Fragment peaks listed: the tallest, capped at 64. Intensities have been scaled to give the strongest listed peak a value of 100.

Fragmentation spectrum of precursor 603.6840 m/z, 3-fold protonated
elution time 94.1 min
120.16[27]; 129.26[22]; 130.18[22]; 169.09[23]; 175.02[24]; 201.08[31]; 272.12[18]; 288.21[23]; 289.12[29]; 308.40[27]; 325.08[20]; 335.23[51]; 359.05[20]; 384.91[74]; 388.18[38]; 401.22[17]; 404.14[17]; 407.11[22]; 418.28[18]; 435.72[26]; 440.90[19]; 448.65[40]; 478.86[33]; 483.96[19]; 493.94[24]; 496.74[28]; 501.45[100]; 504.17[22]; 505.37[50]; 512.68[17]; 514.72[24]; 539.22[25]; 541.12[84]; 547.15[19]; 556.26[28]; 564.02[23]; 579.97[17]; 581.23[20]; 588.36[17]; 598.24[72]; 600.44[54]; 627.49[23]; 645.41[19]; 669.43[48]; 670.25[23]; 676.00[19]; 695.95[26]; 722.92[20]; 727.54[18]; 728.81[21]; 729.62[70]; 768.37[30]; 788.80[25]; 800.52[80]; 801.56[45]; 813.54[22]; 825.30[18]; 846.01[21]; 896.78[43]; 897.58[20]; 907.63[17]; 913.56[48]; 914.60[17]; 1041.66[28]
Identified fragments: none made
Plausible peptides: unassigned
Measured neutral mass: 1808.030 Da

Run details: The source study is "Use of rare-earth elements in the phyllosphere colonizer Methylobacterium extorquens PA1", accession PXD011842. Sample species: Methylorubrum extorquens PA1. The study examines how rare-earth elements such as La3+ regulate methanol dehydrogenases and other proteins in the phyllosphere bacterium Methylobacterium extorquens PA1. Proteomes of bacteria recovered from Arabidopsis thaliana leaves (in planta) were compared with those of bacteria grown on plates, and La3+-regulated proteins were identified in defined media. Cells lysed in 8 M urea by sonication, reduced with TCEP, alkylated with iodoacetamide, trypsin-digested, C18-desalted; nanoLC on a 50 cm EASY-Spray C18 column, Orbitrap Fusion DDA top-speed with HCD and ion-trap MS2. Sample details: strain: PA1; material: bacterial cells. Enzyme: trypsin. Instrument and fragmentation method: Orbitrap Fusion, HCD. The fragment scans are low resolution (about ±0.5 m/z).